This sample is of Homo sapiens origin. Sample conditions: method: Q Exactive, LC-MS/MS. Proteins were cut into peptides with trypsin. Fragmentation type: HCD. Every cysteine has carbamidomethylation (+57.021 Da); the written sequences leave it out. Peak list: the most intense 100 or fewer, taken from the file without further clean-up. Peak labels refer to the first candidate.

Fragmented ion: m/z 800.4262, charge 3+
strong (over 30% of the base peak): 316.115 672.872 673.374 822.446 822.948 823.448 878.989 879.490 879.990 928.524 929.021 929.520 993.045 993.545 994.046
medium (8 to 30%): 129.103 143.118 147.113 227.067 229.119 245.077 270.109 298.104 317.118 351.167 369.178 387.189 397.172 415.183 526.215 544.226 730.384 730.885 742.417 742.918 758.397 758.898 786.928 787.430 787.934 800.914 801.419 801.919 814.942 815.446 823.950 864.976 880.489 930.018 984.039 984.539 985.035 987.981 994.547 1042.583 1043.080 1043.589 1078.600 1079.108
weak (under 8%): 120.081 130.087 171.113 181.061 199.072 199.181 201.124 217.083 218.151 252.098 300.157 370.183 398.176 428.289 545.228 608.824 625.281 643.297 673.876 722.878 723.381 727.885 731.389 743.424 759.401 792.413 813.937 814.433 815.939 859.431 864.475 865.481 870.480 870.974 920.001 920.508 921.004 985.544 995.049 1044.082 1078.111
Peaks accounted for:
147.11 → y1 +K
672.87 → y11²⁺
730.38 → y12²⁺ +D
786.93 → y13²⁺ +I
822.45 → y14²⁺ +A
878.99 → y15²⁺ +L
928.52 → y16²⁺ +V
993.05 → y17²⁺ +E
1042.58 → y18²⁺ +V
245.08 → b2 +ED
316.12 → b3 +A
415.18 → b4 +V
544.23 → b5 +E
643.30 → b6 +V
129.10 → y1-H2O
130.09 → y1-NH3
813.94 → y14-NH3²⁺
870.48 → y15-NH3²⁺
920.00 → y16-NH3²⁺
984.04 → y17-H2O²⁺
984.54 → y17-NH3²⁺
227.07 → b2-H2O
298.10 → b3-H2O
397.17 → b4-H2O
526.22 → b5-H2O
625.28 → b6-H2O
217.08 → a2
387.19 → a4
143.12 → internal AV-CO
171.11 → internal AV
201.12 → internal VE-CO
229.12 → internal VE
300.16 → internal AVE
317.12 → b3 13C
398.18 → b4-H2O 13C
545.23 → b5 13C
673.37 → y11²⁺ 13C
673.88 → y11²⁺ 13C2
730.89 → y12²⁺ 13C
731.39 → y12²⁺ 13C2
787.43 → y13²⁺ 13C
787.93 → y13²⁺ 13C2
814.43 → y14-NH3²⁺ 13C
822.95 → y14²⁺ 13C
823.45 → y14²⁺ 13C2
823.95 → y14²⁺ 13C3
870.97 → y15-NH3²⁺ 13C
879.49 → y15²⁺ 13C
879.99 → y15²⁺ 13C2
880.49 → y15²⁺ 13C3
920.51 → y16-NH3²⁺ 13C
921.00 → y16-NH3²⁺ 13C2
929.02 → y16²⁺ 13C
929.52 → y16²⁺ 13C2
930.02 → y16²⁺ 13C3
985.04 → y17-NH3²⁺ 13C
985.54 → y17-NH3²⁺ 13C2
993.55 → y17²⁺ 13C
994.05 → y17²⁺ 13C2
994.55 → y17²⁺ 13C3
1043.08 → y18²⁺ 13C
1043.59 → y18²⁺ 13C2
1044.08 → y18²⁺ 13C3
Peptide matches:
#1 EDAVEVLAIDNTSVRNRQIEK, probability 99%
Formula: C100H171N31O37
Calculated mass: 2398.2452 Da
Mass error: +4.8 ppm
Intensity explained: 80%
Precursor neutral mass: 2398.257 Da
Stretches of unproven order: E1-D2, N11-E20